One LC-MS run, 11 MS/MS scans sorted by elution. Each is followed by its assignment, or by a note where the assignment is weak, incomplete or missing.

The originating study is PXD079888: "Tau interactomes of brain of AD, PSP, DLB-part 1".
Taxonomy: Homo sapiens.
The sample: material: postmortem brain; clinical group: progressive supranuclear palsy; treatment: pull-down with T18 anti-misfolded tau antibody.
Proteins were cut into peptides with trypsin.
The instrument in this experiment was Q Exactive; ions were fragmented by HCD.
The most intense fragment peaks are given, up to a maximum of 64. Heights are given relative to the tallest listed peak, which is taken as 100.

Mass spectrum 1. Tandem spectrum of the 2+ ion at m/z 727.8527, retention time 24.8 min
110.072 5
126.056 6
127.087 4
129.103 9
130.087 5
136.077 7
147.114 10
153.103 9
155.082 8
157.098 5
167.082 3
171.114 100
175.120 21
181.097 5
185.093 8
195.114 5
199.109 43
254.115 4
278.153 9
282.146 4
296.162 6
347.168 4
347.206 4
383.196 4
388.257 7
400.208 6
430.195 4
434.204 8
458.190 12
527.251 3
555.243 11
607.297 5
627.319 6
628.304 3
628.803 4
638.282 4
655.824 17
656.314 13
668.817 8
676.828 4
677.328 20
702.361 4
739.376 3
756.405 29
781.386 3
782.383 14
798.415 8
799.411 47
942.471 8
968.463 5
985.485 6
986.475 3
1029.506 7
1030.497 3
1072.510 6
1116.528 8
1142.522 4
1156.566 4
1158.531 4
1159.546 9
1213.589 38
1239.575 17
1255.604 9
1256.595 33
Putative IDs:
* TPPSSGEPPK[+43.0058]SGDR [0.90]
PTMs: carbamylation on K10
Cleavages seen: 11 of 13
Protein's organism: Homo sapiens
Neutral mass: 1453.691 Da
Marked peaks:
157.098 → internal PS-CO
167.082 → internal PS-H2O
171.114 → a2
175.120 → y1
181.097 → b2-H2O
185.093 → internal PS
195.114 → internal PP
199.109 → b2
278.153 → b3-H2O
282.146 → internal PPS
296.162 → b3
347.168 → y3
383.196 → b4
400.208 → y7^2
434.204 → y4
458.190 → internal PSSGE
527.251 → b6
555.243 → internal PPSSGE
628.803 → y12^2
638.282 → b7-H2O
668.817 → y13-NH3^2
677.328 → y13^2
702.361 → y6
782.383 → y7-NH3
799.411 → y7
968.463 → y9-NH3
985.485 → y9
1072.510 → y10
1142.522 → y11-NH3
1159.546 → y11
1239.575 → y12-NH3
1256.595 → y12

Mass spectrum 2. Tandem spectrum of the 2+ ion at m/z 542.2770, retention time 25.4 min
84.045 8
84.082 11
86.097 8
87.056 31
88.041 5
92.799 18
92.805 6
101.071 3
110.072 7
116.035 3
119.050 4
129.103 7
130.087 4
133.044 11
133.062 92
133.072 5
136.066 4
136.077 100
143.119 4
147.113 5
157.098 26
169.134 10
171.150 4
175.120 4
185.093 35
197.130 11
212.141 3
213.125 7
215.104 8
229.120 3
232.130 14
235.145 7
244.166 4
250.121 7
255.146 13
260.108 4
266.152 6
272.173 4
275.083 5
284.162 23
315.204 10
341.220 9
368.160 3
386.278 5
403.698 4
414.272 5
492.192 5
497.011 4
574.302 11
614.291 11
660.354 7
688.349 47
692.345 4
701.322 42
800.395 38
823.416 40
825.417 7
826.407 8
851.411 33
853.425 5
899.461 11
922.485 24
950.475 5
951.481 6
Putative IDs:
* SPVVSGD[-18.0106]TSPR [0.60]
* SPVVSGDTS[-18.0106]PR [0.20]
* SPVVSGDT[-18.0106]SPR [0.10]
The peaks do not settle the modification site.
Protein's organism: Homo sapiens
Neutral mass: 1082.539 Da
Marked peaks, taking the likeliest candidate:
157.098 → a2
175.120 → y1
185.093 → b2
255.146 → y2-NH3
266.152 → b3-H2O
272.173 → y2
284.162 → b3
614.291 → y6
701.322 → y7
800.395 → y8
899.461 → y9

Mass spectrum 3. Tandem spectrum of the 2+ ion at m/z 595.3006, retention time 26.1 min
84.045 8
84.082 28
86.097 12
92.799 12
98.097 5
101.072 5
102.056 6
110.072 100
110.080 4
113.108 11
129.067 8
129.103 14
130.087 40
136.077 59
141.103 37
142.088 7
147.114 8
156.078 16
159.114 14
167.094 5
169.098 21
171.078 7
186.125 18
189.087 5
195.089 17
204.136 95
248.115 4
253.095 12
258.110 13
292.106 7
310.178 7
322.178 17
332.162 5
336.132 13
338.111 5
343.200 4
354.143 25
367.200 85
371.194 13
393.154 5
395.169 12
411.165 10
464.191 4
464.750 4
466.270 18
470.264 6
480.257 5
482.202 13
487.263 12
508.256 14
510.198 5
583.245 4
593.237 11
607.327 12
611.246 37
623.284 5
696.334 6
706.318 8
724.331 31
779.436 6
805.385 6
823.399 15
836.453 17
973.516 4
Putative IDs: unknown
Neutral mass: 1188.587 Da

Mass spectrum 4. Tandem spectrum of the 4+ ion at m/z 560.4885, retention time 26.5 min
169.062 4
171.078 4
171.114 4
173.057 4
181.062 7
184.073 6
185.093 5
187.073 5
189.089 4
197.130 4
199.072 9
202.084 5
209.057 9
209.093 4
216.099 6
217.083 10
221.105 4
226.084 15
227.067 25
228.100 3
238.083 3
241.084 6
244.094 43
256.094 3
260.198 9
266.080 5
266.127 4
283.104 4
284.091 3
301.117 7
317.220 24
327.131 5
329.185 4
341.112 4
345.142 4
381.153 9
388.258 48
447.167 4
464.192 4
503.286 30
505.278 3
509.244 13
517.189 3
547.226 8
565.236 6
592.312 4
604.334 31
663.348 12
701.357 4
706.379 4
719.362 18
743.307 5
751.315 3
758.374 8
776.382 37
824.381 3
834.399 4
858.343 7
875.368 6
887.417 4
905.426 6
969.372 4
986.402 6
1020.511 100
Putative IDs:
* DQGGYTM[+15.9949]H[+57.0215]QDQEGDTDAGLK [0.45]
* DQGGYTM[+15.9949]HQD[+57.0215]QEGDTDAGLK [0.20]
The peaks do not settle the modification site.
Neutral mass: 2237.925 Da
Marked peaks, taking the likeliest candidate:
169.062 → internal EG-H2O
171.114 → internal GL
173.057 → internal GD
187.073 → internal EG
189.089 → internal DT-CO
199.072 → internal DT-H2O
216.099 → a2
217.083 → internal DT
226.084 → b2-H2O
227.067 → b2-NH3
244.094 → b2
260.198 → y2
283.104 → b3-H2O
284.091 → b3-NH3
301.117 → b3
317.220 → y3
341.112 → b4-NH3
345.142 → internal TDAG
388.258 → y4
503.286 → y5
604.334 → y6
701.357 → y7-H2O
719.362 → y7
758.374 → y8-H2O
776.382 → y8
887.417 → y9-H2O
905.426 → y9

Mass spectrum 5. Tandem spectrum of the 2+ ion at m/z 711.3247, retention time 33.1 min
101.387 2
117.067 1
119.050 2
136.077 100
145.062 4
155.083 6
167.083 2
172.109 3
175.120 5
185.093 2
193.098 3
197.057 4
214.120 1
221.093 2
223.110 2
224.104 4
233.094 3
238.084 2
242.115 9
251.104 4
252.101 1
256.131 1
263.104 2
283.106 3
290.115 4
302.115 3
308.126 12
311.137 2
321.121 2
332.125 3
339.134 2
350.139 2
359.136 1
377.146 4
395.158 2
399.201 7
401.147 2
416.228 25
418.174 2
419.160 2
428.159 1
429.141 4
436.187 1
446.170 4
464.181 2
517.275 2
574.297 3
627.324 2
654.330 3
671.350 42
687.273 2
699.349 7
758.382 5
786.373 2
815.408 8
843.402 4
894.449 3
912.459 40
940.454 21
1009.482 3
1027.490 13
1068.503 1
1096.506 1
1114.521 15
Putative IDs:
* SGYSS[+27.9949]PGSPGTPGSR [0.85]
PTMs: formylation on S5
Cleavages seen: 11 of 14
Protein's organism: Homo sapiens
Neutral mass: 1420.635 Da
Marked peaks:
117.067 → a2
136.077 → immonium Y
145.062 → b2
155.083 → internal PG
167.083 → internal SP-H2O
175.120 → y1
185.093 → internal SP
193.098 → internal GY-CO
221.093 → internal GY
223.110 → internal YS-CO
224.104 → internal PGS-H2O
233.094 → internal YS-H2O
242.115 → internal PGS
251.104 → internal YS
256.131 → internal PGT
290.115 → b3-H2O
308.126 → b3
377.146 → b4-H2O
395.158 → b4
399.201 → y4-NH3
416.228 → y4
517.275 → y5
574.297 → y6
654.330 → y7-NH3
671.350 → y7
758.382 → y8
815.408 → y9
894.449 → y10-H2O
912.459 → y10
1009.482 → y11-H2O
1027.490 → y11
1096.506 → y12-H2O
1114.521 → y12

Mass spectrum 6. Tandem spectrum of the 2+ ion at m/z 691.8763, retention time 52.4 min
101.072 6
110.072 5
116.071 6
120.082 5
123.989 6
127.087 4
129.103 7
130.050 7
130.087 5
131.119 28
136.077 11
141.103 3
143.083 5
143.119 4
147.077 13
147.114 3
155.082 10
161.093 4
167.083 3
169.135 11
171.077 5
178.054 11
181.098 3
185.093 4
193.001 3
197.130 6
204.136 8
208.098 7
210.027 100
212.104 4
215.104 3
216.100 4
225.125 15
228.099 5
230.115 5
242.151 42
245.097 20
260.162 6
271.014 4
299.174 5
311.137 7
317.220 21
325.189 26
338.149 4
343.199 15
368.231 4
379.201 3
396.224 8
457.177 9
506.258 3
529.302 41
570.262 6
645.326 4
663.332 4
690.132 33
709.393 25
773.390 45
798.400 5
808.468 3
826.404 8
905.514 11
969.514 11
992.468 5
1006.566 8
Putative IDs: unidentified
Neutral mass: 1381.738 Da

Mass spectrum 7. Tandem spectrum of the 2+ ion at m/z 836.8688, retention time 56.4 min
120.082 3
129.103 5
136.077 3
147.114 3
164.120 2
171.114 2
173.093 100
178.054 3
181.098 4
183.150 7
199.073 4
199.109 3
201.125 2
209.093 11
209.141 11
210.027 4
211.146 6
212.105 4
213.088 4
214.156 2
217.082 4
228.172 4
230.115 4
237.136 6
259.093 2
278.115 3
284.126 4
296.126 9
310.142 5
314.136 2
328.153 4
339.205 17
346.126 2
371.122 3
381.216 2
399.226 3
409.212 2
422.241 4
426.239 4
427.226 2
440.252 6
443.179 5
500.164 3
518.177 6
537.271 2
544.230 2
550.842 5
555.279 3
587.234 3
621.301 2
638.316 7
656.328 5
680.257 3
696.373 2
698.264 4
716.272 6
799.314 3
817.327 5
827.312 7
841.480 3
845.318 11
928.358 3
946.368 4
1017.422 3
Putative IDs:
* ESPLQTPTEDGSEEPG [0.90]
PTMs: none
Cleavages seen: 5 of 15
Protein's organism: Homo sapiens
Neutral mass: 1671.723 Da
Marked peaks:
173.093 → y2
199.073 → b2-H2O
217.082 → b2
284.126 → y3-H2O
296.126 → b3-H2O
310.142 → internal PTE-H2O
314.136 → b3
328.153 → internal PTE
339.205 → internal PLQ
346.126 → internal TED
409.212 → b4-H2O
426.239 → internal SPLQ
440.252 → internal PLQT
443.179 → internal PTED
537.271 → b5-H2O
555.279 → b5
587.234 → internal PTEDGS
638.316 → b6-H2O
656.328 → b6

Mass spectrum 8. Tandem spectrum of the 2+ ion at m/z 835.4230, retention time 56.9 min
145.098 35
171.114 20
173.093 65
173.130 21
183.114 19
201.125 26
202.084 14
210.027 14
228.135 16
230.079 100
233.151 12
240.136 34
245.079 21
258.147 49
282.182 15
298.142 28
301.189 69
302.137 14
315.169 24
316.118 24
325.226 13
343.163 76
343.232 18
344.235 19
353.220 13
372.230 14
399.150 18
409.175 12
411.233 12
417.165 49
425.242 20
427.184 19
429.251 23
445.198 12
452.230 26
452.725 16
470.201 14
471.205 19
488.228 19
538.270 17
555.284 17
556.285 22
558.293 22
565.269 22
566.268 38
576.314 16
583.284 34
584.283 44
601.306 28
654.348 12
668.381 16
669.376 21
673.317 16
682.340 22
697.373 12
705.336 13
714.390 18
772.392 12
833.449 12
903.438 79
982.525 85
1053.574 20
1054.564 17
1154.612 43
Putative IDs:
* TAEDVTAPLVDEGAPGK [0.99]
PTMs: none
Cleavages seen: 12 of 16
Protein's organism: Homo sapiens
Neutral mass: 1668.831 Da
Marked peaks:
145.098 → a2
173.093 → b2
282.182 → internal APL
301.189 → y3
302.137 → b3
316.118 → internal AED
372.230 → y4
399.150 → b4-H2O
417.165 → b4
425.242 → internal PLVD
429.251 → y5
445.198 → internal EDVT
558.293 → y6
673.317 → y7
772.392 → y8
982.525 → y10
1053.574 → y11
1154.612 → y12

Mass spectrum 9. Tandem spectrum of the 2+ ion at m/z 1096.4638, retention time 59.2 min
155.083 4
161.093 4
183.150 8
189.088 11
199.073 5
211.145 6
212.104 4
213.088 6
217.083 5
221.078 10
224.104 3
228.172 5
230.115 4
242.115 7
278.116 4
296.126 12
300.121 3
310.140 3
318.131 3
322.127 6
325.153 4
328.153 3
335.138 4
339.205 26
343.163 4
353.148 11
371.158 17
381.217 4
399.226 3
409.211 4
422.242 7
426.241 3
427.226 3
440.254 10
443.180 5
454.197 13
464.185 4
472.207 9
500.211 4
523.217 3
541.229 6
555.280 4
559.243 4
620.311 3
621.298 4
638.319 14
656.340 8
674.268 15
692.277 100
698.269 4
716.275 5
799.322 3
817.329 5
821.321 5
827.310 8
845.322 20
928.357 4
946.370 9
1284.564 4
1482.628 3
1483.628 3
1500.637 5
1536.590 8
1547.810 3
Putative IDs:
* ESPLQTPTEDGSEEPGSETSD [0.90]
PTMs: none
Cleavages seen: 8 of 20
Protein's organism: Homo sapiens
Neutral mass: 2190.913 Da
Marked peaks:
155.083 → internal PG
183.150 → internal PL-CO
189.088 → a2
199.073 → b2-H2O
211.145 → internal PL
212.104 → internal QT-H2O
217.083 → b2
221.078 → y2
224.104 → internal PGS-H2O
230.115 → internal QT
242.115 → internal PGS
296.126 → b3-H2O
300.121 → internal SET-H2O
310.140 → internal PTE-H2O
318.131 → internal SET
322.127 → y3
328.153 → internal PTE
339.205 → internal PLQ
371.158 → internal EPGS
399.226 → a4
409.211 → b4-H2O
427.226 → b4
440.254 → internal PLQT
443.180 → internal PTED
472.207 → internal PGSET
555.280 → b5
559.243 → internal PGSETS
638.319 → b6-H2O
674.268 → y7-H2O
692.277 → y7
821.321 → y8
1482.628 → b14-H2O
1483.628 → b14-NH3
1500.637 → b14
1536.590 → y15

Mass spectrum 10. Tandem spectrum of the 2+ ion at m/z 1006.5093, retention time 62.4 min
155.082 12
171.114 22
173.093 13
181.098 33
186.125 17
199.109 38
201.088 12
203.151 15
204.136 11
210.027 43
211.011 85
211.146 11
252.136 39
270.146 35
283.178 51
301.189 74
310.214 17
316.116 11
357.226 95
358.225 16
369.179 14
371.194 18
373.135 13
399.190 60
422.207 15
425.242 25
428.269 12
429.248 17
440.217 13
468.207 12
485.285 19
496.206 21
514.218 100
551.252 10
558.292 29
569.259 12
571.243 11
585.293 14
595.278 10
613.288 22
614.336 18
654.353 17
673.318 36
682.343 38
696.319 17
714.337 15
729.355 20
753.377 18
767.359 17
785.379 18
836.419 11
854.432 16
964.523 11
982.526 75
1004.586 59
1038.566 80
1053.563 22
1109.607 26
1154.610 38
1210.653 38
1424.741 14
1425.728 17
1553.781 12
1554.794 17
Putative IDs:
* STPTAED[+57.0215]VTAPLVDEGAPGK [0.40]
Neutral mass: 2011.004 Da
Marked peaks:
186.125 → y2-H2O
204.136 → y2
252.136 → internal PTA-H2O
270.146 → internal PTA
283.178 → y3-H2O
301.189 → y3
310.214 → internal PLV
369.179 → b4-H2O
371.194 → internal TPTA
373.135 → internal AED[+57.0215]
399.190 → internal PTAE
425.242 → internal PLVD
429.248 → y5
440.217 → b5-H2O
558.292 → y6
569.259 → b6-H2O
571.243 → internal PTAED[+57.0215]
673.318 → y7
964.523 → y10-H2O
982.526 → y10
1053.563 → y11
1154.610 → y12
1425.728 → y14

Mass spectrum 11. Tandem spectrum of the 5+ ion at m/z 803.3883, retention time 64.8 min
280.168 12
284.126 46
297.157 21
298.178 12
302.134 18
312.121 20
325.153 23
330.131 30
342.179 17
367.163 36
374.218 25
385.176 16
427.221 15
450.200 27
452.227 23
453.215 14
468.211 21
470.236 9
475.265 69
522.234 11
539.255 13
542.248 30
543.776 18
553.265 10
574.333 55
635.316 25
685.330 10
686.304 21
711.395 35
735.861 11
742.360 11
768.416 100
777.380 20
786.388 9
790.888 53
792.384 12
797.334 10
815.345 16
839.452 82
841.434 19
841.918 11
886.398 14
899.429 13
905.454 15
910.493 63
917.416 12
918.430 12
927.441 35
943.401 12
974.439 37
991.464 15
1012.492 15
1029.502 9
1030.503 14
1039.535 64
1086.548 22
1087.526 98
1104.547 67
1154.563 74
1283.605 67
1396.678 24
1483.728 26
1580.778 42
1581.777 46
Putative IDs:
* QAAAQPH[+57.0215]TEIPEGTTAEEAGIGDTPSLEDEAAGHVTQAR [0.50]
* QAAAQPHTE[+57.0215]IPEGTTAEEAGIGDTPSLEDEAAGHVTQAR [0.20]
The peaks do not settle the modification site.
Neutral mass: 4011.905 Da
Marked peaks, taking the likeliest candidate:
280.168 → internal PSL-H2O
284.126 → internal PEG
297.157 → internal AQP
298.178 → internal PSL
302.134 → internal TAE
312.121 → internal AEE-H2O
325.153 → b4-NH3
330.131 → internal AEE
342.179 → b4
374.218 → y3
385.176 → internal PEGT
427.221 → internal PSLE
452.227 → b5-H2O
453.215 → b5-NH3
470.236 → b5
475.265 → y4
522.234 → internal PH[+57.0215]TE
542.248 → internal PSLED
543.776 → b10-H2O^2
574.333 → y5
635.316 → internal PH[+57.0215]TEI
685.330 → b13-H2O^2
711.395 → y6
735.861 → b14-H2O^2
742.360 → y14^2
768.416 → y7
786.388 → b15-H2O^2
790.888 → y15^2
839.452 → y8
910.493 → y9
918.430 → y18-H2O^2
927.441 → y18^2
974.439 → b9-NH3
991.464 → b9
1012.492 → y20^2
1039.535 → y10
1086.548 → b10-H2O
1087.526 → b10-NH3
1104.547 → b10
1154.563 → y11
1283.605 → y12
1396.678 → y13
1483.728 → y14
1580.778 → y15
1581.777 → y15 iso1